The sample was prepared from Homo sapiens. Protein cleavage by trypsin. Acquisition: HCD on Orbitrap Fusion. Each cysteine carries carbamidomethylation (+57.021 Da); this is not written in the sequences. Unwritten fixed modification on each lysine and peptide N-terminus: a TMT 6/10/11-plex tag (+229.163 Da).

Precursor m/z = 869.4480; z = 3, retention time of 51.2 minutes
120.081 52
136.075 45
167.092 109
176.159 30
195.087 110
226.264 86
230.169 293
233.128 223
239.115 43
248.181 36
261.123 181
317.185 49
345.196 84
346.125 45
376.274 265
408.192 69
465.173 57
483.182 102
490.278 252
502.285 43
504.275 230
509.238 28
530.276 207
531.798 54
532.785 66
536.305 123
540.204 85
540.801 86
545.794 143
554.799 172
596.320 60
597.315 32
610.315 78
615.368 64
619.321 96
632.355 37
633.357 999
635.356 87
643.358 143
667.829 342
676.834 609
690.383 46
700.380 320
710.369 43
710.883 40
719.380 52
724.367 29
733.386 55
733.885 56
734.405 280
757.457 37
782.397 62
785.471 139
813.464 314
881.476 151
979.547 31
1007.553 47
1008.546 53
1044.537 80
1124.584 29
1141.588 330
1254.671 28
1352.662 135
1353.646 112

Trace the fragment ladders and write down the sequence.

For the precursor at m/z 869.4480 in charge state 3+, the neutral mass is 2605.322 Da.

y ladder (C-terminus first), start = water + proton (19.018):
y1 376.274: +357.256 = K(+229.16)
y2 536.305: +160.031 = C(+57.02)
y3 633.357: +97.052 = P
y4 734.405: +101.048 = T
y5 881.476: +147.071 = F
y6 1044.537: +163.061 = Y
y7 1141.588: +97.051 = P
y8 1254.671: +113.083 = L/I
Last y -> MH+ (whole peptide): 1351.66 = a gap (residues unknown)

Starting from a proton (1.007), the b series reads from the N-terminus:
b1 345.196: +344.189 = D with the terminal +229.16
b3 530.276: +185.080 = maybe A + N, or G + Q; order not shown
b4 643.358: +113.082 = L/I
b5 700.380: +57.022 = G
b6 813.464: +113.084 = L/I
b8 1007.553: +194.089 = maybe G + H, or P + P; order not shown
b 1352.662: +345.109 = a gap (residues unknown)

From these steps alone: D(185.080 Da)LGL(194.089 Da)(345.109 Da)LPYFTPCK. Mass does not tell L from I, so L stands for either.

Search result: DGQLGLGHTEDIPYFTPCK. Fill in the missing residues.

185.080 = GQ (calculated 185.080)
194.089 = GH (calculated 194.080)
345.109 = TED (calculated 345.117)
Its calculated mass is 2605.325 Da, and the precursor gives 2605.322.

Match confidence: almost certain
Annotated peaks: 633.357 (y3); 676.834 (b11²⁺); 667.829 (b11-H2O²⁺); 1141.588 (y7); 700.380 (b5); 813.464 (b6); 230.169 (cleaved tag); 734.405 (y4); 376.274 (y1); 504.275 (b8²⁺); 233.128 (int(PY-CO)); 530.276 (b3); 261.123 (int(PY)); 554.799 (b9²⁺); 881.476 (y5); 545.794 (b9-H2O²⁺); 643.358 (b4); 785.471 (a6); 1352.662 (b11); 536.305 (y2); 195.087 (int(GH)); 167.092 (int(GH-CO)); 483.182 (int(HTED)); 619.321 (b10²⁺); 345.196 (b1); 1044.537 (y6); 610.315 (b10-H2O²⁺); 408.192 (int(PYF)); 615.368 (a4); 120.081 (Imm-F); 317.185 (y3²⁺); 1007.553 (b8); 136.075 (Imm-Y); 346.125 (int(TED)); 502.285 (a3); 239.115 (int(HT)); 979.547 (a8); 724.367 (b12-H2O²⁺); 509.238 (int(PYFT)); 1254.671 (y8)